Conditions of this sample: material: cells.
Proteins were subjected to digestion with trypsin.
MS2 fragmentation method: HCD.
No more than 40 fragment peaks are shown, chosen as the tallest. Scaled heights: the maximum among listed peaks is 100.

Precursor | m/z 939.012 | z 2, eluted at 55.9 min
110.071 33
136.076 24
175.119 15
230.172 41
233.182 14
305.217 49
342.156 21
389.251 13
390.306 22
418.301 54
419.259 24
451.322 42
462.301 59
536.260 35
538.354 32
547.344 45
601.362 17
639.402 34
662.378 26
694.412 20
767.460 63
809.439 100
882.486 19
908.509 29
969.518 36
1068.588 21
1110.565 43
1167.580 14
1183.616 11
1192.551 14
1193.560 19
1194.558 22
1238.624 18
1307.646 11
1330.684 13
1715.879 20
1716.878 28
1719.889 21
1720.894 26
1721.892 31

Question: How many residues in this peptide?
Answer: Number of residues: 12.

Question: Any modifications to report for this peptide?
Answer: Yes, record a TMTpro tag on the N-terminus and a TMTpro tag on K12.

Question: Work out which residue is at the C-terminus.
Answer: Lysine [K].

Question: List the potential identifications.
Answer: [TMTpro]-LEFDVSDGATSK[TMTpro]
Conf.: 99%

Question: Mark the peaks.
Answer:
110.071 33 unknown
136.076 24 unknown
175.119 15 unknown
230.172 41 unknown
233.182 14 unknown
305.217 49 tag ion
342.156 21 unknown
389.251 13 unknown
390.306 22 a(1)
418.301 54 b(1)
419.259 24 unknown
451.322 42 y(1)
462.301 59 unknown
536.260 35 unknown
538.354 32 y(2)
547.344 45 b(2)
601.362 17 unknown
639.402 34 y(3)
662.378 26 unknown
694.412 20 b(3)
767.460 63 y(5)
809.439 100 b(4)
882.486 19 y(6)
908.509 29 b(5)
969.518 36 y(7)
1068.588 21 y(8)
1110.565 43 b(7)
1167.580 14 b(8)
1183.616 11 y(9)
1192.551 14 unknown
1193.560 19 unknown
1194.558 22 unknown
1238.624 18 b(9)
1307.646 11 unknown
1330.684 13 y(10)
1715.879 20 unknown
1716.878 28 unknown
1719.889 21 unknown
1720.894 26 unknown
1721.892 31 unknown

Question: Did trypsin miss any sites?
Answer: None.

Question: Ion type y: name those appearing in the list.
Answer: y1, y2, y3, y5, y6, y7, y8, y9 and y10.